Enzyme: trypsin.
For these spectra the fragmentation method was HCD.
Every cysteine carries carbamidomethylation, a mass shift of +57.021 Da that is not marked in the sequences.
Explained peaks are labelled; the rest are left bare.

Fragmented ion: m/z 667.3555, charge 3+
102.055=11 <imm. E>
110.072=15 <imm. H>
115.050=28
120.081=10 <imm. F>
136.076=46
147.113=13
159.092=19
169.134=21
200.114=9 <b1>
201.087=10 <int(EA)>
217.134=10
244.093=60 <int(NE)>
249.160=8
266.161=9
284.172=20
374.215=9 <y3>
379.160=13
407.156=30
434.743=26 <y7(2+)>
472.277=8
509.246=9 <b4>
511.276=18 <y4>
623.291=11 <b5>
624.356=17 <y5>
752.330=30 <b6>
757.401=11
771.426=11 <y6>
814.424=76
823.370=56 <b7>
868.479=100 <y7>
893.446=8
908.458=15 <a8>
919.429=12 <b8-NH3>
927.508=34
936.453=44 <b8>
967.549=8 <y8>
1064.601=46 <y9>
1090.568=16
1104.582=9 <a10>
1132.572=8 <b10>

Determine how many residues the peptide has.
Its length is 17 residues.

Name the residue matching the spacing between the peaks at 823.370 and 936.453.
The two peaks differ by 113.083; this matches leucine or isoleucine (L/I), residue mass 113.084.

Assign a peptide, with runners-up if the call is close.
(+43.01)-RPPDNEALPVPFLHAQR, 0.85

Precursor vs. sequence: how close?
From the calculated m/z, 667.3535, an error of +2.9 ppm follows.

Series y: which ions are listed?
y3, y4, y5, y6, y7, y8 and y9.

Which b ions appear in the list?
b1, b4, b5, b6, b7, b8 and b10.

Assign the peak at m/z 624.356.
m/z 624.356 is assigned as y5, that is, the last 5 residues (LHAQR), charge 1+.